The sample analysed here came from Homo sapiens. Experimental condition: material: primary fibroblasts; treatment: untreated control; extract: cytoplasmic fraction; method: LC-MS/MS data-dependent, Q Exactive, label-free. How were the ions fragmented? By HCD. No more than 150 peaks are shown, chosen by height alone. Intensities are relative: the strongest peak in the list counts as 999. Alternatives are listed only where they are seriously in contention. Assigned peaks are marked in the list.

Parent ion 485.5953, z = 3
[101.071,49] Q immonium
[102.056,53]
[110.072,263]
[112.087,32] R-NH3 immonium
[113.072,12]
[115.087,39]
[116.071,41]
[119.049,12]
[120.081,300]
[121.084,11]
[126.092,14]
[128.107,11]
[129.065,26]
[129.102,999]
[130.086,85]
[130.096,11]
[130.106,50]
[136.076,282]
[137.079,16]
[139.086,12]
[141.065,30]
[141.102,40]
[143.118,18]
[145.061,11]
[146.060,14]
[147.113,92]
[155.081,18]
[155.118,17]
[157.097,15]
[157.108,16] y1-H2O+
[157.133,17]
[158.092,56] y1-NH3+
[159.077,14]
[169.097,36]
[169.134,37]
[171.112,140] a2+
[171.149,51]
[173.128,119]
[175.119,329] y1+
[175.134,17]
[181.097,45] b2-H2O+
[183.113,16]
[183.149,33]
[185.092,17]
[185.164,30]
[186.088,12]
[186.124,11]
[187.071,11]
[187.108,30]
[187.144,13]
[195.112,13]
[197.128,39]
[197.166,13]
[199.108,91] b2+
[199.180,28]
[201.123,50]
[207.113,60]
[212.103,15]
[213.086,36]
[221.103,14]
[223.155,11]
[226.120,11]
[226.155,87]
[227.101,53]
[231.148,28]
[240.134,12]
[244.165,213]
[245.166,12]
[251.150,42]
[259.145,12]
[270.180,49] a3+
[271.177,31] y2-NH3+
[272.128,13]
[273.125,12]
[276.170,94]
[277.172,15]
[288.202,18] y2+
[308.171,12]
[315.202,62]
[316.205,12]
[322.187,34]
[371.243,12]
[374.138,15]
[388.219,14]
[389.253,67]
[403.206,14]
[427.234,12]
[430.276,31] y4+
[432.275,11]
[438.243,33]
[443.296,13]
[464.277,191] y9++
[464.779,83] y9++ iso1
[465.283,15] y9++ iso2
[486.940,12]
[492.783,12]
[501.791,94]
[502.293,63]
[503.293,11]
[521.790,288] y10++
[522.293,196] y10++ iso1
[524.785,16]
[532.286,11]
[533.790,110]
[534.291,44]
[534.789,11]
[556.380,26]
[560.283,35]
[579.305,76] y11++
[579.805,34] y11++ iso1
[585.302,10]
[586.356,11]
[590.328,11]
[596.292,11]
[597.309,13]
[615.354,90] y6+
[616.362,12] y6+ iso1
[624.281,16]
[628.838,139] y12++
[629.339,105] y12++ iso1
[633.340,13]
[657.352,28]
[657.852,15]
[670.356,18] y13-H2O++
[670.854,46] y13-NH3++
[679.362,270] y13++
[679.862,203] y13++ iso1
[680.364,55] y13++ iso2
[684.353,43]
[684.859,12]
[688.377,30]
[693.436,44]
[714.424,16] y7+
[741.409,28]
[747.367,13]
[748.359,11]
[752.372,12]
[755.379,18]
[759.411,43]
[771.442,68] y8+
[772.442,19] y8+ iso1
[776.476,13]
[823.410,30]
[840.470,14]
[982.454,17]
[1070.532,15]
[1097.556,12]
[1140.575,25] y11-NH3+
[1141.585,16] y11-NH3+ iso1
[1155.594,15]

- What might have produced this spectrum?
  1. PTVDDRGVGQAAIR: confident, 99%

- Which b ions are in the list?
  b2.

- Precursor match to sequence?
  Taking 485.5952 as the calculated m/z, the error equals +0.2 ppm.